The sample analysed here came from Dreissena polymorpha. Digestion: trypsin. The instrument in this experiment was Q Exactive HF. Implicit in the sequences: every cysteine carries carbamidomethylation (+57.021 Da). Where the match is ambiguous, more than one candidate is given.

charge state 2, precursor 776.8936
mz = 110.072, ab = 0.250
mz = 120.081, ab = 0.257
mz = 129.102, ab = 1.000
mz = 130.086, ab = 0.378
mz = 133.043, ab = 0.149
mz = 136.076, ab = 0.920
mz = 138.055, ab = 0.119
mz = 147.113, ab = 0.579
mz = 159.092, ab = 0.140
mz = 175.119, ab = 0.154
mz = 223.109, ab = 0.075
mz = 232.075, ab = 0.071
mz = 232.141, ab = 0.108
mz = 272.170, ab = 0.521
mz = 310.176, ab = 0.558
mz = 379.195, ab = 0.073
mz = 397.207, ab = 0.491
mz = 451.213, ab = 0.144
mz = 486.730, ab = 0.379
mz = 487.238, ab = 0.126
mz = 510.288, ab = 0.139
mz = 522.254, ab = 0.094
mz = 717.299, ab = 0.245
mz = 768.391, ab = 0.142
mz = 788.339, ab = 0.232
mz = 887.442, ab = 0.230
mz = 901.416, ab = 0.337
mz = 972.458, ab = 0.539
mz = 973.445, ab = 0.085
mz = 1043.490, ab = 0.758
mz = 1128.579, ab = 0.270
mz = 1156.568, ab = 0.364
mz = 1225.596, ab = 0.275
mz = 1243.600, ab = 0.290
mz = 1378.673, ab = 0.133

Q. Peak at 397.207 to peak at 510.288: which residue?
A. The gap is 113.081, which matches leucine or isoleucine (L/I), residue mass 113.084.

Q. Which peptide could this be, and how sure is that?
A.
* CAVRDDALAALSYK: 99%

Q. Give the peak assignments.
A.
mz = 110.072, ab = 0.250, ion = unassigned
mz = 120.081, ab = 0.257, ion = unassigned
mz = 129.102, ab = 1.000, ion = y(1)-H2O
mz = 130.086, ab = 0.378, ion = y(1)-NH3
mz = 133.043, ab = 0.149, ion = a(1)
mz = 136.076, ab = 0.920, ion = immonium Y
mz = 138.055, ab = 0.119, ion = unassigned
mz = 147.113, ab = 0.579, ion = y(1)
mz = 159.092, ab = 0.140, ion = unassigned
mz = 175.119, ab = 0.154, ion = unassigned
mz = 223.109, ab = 0.075, ion = unassigned
mz = 232.075, ab = 0.071, ion = b(2)
mz = 232.141, ab = 0.108, ion = unassigned
mz = 272.170, ab = 0.521, ion = unassigned
mz = 310.176, ab = 0.558, ion = y(2)
mz = 379.195, ab = 0.073, ion = y(3)-H2O
mz = 397.207, ab = 0.491, ion = y(3)
mz = 451.213, ab = 0.144, ion = b(8)^2
mz = 486.730, ab = 0.379, ion = b(9)^2
mz = 487.238, ab = 0.126, ion = b(4)
mz = 510.288, ab = 0.139, ion = y(4)
mz = 522.254, ab = 0.094, ion = b(10)^2
mz = 717.299, ab = 0.245, ion = b(6)
mz = 768.391, ab = 0.142, ion = precursor-NH3^2
mz = 788.339, ab = 0.232, ion = b(7)
mz = 887.442, ab = 0.230, ion = unassigned
mz = 901.416, ab = 0.337, ion = b(8)
mz = 972.458, ab = 0.539, ion = b(9)
mz = 973.445, ab = 0.085, ion = unassigned
mz = 1043.490, ab = 0.758, ion = b(10)
mz = 1128.579, ab = 0.270, ion = a(11)
mz = 1156.568, ab = 0.364, ion = b(11)
mz = 1225.596, ab = 0.275, ion = b(12)-H2O
mz = 1243.600, ab = 0.290, ion = b(12)
mz = 1378.673, ab = 0.133, ion = unassigned

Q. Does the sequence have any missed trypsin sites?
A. n = 1; after R4.

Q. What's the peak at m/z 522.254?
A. At m/z 522.254: b(10)^2, corresponding to the first 10 residues (CAVRDDALAA), charge 2+.

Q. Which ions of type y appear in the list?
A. y1, y2, y3 and y4.

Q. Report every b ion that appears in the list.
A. b2, b4, b6, b7, b8, b9, b10, b11 and b12.